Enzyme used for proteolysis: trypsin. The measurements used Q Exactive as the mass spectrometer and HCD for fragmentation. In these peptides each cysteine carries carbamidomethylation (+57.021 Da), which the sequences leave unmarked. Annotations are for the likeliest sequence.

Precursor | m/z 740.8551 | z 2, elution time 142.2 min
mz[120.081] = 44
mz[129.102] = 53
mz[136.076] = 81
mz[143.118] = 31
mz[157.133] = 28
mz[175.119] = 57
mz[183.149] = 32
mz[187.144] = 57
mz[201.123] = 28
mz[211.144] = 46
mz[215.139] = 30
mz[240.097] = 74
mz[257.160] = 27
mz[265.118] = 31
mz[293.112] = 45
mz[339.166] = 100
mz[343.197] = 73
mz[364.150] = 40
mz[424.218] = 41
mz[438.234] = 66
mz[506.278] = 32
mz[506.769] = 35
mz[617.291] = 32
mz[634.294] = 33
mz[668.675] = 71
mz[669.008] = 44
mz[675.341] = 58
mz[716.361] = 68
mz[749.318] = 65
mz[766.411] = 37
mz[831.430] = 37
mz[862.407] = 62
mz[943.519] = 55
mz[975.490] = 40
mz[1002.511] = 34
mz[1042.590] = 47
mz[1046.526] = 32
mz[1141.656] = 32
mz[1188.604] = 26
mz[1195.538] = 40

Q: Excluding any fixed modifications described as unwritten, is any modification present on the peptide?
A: Yes - deamidation on N8.

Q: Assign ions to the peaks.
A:
immonium Y: 136.076
y6+: 749.318
y7+: 862.407
y1+: 175.119
b2+: 293.112
y8+: 975.490
b3+: 364.150
y5+: 634.294
y9+: 1046.526
a2+: 265.118
y11+: 1188.604

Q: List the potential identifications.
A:
1. YEAAALLN(deam)ACLDR	99%

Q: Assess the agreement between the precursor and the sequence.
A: -4.8 ppm, based on a calculated m/z of 740.8587.